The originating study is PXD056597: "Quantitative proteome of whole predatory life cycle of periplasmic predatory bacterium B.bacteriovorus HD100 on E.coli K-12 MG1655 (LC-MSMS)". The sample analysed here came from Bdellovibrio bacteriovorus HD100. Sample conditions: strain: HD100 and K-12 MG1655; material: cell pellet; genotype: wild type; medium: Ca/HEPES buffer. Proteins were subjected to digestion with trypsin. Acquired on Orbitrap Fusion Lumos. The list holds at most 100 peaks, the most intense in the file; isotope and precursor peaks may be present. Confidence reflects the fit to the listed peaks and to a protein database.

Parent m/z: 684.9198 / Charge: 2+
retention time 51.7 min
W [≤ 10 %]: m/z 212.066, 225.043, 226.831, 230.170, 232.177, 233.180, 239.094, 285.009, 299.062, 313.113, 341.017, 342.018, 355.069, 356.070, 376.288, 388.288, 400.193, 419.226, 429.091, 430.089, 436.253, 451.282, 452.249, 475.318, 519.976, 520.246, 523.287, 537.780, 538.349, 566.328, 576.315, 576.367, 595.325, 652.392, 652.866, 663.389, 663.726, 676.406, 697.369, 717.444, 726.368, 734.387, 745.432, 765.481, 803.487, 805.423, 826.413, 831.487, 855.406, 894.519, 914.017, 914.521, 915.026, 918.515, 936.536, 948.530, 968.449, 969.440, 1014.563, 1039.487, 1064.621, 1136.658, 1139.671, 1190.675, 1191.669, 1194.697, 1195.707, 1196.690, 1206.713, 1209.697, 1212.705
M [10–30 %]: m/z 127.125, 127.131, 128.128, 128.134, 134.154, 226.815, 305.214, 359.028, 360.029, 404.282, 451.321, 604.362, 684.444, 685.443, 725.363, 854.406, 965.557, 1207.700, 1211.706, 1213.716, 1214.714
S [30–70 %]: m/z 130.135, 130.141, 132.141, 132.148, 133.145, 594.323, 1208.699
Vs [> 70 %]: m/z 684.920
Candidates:
1. [TMTpro]-VAELNSK[TMTpro] 0.99
Modified residues: a TMTpro tag on the N-terminus and a TMTpro tag on K7; Elemental formula: C48[13C]14H107N11[15N]4O18; Theoretical neutral mass: 1367.8270 Da; Precursor mass error: -1.4 ppm; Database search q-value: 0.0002; Source protein: Fimbrial assembly membrane protein (pilN, Q6MPI9); Position in protein: 65-71; Order not fixed by the main ion series: none
Identified fragments: 127.125 [reporter ion], 127.131 [reporter ion], 128.128 [reporter ion], 128.134 [reporter ion], 130.135 [reporter ion], 130.141 [reporter ion], 132.141 [reporter ion], 132.148 [reporter ion], 133.145 [reporter ion], 134.154 [reporter ion], 305.214 [tag ion], 376.288 [a1], 404.282 [b1], 451.321 [y1], 475.318 [b2], 538.349 [y2], 576.367 [a3], 604.362 [b3], 652.392 [y3], 676.406 [parent-17^2], 684.920 [parent^2], 717.444 [b4], 765.481 [y4], 803.487 [a5], 831.487 [b5], 894.519 [y5], 918.515 [b6], 948.530 [y6-17], 965.557 [y6]